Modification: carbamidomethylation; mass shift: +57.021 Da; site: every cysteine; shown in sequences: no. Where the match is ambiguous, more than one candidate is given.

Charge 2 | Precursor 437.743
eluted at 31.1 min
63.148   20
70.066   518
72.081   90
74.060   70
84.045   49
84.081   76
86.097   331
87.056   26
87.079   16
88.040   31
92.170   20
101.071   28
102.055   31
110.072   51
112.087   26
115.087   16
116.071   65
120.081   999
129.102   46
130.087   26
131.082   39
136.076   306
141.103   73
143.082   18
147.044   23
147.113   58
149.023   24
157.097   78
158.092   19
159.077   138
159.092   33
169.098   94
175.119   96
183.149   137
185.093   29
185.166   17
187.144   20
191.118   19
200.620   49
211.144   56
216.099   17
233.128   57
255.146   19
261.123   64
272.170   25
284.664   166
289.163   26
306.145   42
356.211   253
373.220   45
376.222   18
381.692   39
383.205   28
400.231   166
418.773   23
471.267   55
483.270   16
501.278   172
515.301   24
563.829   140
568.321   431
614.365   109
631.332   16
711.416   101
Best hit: YPIQTPR (confidence 0.99)
Formula: C40H63N11O11
Calculated monoisotopic mass: 873.4709 Da
Matched intensity: 39%
Cleavages seen: 6 of 6
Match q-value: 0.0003
Source protein: Neurocan core protein (Ncan, P55066)
Taxon: Mus musculus
Assigned peaks: 70.07 [Imm-P], 74.06 [Imm-T], 84.05 [Imm-Q-NH3], 86.10 [Imm-L/I], 101.07 [Imm-Q], 112.09 [Imm-R-NH3], 136.08 [Imm-Y], 158.09 [y1-NH3], 175.12 [y1], 233.13 [a2], 255.15 [y2-NH3], 261.12 [b2], 272.17 [y2], 356.21 [y6^2], 373.22 [y3], 483.27 [y4-H2O], 501.28 [y4], 614.37 [y5], 711.42 [y6]

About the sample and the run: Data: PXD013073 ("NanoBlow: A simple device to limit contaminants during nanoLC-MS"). Sample source (organism): Mus musculus. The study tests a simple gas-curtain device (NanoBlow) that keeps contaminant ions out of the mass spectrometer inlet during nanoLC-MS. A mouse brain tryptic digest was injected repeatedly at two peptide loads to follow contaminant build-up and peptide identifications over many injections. The sample: material: brain tryptic digest; dose: 100 ng peptide injected. The digestion used trypsin. Spectra were recorded on Q Exactive using HCD fragmentation.